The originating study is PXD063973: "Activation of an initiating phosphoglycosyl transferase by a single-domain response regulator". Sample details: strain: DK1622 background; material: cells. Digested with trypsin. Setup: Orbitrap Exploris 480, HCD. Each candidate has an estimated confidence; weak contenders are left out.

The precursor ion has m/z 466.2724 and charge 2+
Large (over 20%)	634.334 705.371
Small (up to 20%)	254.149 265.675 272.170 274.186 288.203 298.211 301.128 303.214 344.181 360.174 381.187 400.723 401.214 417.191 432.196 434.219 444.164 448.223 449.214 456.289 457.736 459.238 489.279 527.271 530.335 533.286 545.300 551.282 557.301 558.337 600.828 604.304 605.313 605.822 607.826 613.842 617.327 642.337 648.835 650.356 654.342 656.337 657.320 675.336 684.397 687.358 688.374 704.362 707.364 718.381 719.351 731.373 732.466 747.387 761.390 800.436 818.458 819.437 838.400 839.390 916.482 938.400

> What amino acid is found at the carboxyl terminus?
Arginine [R].

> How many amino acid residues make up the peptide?
Peptide length = 8 residues.

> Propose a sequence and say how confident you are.
LLATVC[Carbamidomethyl]VR (firm)

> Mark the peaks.
274.186 y2 | 298.211 b3 | 344.181 y6-H2O++ | 400.723 y7-H2O++ | 401.214 y7-NH3++ | 417.191 y3-NH3 | 434.219 y3 | 533.286 y4 | 634.334 y5 | 687.358 y6-H2O | 705.371 y6 | 800.436 y7-H2O | 818.458 y7